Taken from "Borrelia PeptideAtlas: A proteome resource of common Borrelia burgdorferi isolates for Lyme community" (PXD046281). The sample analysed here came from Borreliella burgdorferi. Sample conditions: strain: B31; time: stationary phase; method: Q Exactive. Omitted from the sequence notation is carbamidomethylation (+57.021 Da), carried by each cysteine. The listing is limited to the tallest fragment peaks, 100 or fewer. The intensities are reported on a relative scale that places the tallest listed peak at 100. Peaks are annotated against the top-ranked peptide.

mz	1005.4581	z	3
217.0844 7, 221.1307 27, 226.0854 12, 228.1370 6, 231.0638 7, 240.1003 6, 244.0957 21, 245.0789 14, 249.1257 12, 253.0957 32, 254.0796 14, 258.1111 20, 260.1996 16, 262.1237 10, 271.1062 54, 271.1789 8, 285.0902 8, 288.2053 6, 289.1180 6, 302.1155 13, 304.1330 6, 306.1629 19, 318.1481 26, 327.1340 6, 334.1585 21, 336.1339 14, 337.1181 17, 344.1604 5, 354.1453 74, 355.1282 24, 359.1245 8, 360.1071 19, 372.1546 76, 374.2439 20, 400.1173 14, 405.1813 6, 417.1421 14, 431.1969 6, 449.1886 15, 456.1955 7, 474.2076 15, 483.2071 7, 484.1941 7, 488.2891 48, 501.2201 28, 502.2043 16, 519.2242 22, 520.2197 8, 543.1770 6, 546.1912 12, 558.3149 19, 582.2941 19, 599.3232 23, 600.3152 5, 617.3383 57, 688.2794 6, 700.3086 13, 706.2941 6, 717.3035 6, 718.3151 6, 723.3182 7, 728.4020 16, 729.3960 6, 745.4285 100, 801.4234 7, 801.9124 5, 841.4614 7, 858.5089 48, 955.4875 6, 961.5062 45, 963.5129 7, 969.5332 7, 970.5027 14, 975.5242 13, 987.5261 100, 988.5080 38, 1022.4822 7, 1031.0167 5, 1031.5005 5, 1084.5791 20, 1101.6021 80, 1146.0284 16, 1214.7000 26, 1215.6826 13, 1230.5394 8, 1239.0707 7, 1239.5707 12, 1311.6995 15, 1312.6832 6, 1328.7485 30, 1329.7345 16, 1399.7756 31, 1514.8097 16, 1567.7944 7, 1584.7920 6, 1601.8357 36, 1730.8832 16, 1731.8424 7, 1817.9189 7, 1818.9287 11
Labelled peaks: 260.1996 y_2 +LK | 374.2439 y_3 +N | 488.2891 y_4 +N | 617.3383 y_5 +E | 745.4285 y_6 +K | 858.5089 y_7 +I | 1101.6021 y_9 +NE | 1214.7000 y_10 +I | 1328.7485 y_11 +N | 1399.7756 y_12 +A | 1514.8097 y_13 +D | 1601.8357 y_14 +S | 801.4234 y_14^2 | 1730.8832 y_15 +E | 1817.9189 y_16 +S | 1031.0167 y_18^2 +EN | 1146.0284 y_20^2 +DD | 1239.0707 y_21^2 +W | 289.1180 b_3 +NSS | 723.3182 b_6 +TFW | 599.3232 y_5-H2O | 600.3152 y_5-NH3 | 728.4020 y_6-NH3 | 969.5332 y_8-H2O | 1084.5791 y_9-NH3 | 1311.6995 y_11-NH3 | 1584.7920 y_14-NH3 | 1022.4822 y_18-NH3^2 | 1230.5394 y_21-NH3^2 | 271.1062 b_3-H2O | 372.1546 b_4-H2O | 519.2242 b_5-H2O | 520.2197 b_5-NH3 | 706.2941 b_6-NH3 | 217.0844 int. SE | 221.1307 int. TF-CO | 226.0854 int. EN-H2O | 228.1370 int. NI | 231.0638 int. DD | 244.0957 int. EN | 245.0789 int. DE | 249.1257 int. TF | 302.1155 int. WD | 306.1629 int. FW-CO | 334.1585 int. FW | 359.1245 int. DEN | 360.1071 int. DDE | 417.1421 int. WDD | 449.1886 int. FWD | 546.1912 int. WDDE | 729.3960 y_6-NH3 13C | 801.9124 y_14^2 13C | 1239.5707 y_21^2 13C | 1312.6832 y_11-NH3 13C | 1329.7345 y_11 13C | 1818.9287 y_16 13C
Match: NSSTFWDDENSESDANINEIKENNLK as its M+1 isotope (strong, 85%)
Elemental formula: C125H189N35O52; Calculated monoisotopic mass: 3012.3221 Da; Backbone bonds with an ion: 18 of 25; Observed mass: 3013.352 Da (M+1 peak); Residues whose order the peaks leave open: N1-S3, T4-F5, E9-N10, N18-E19, L25-K26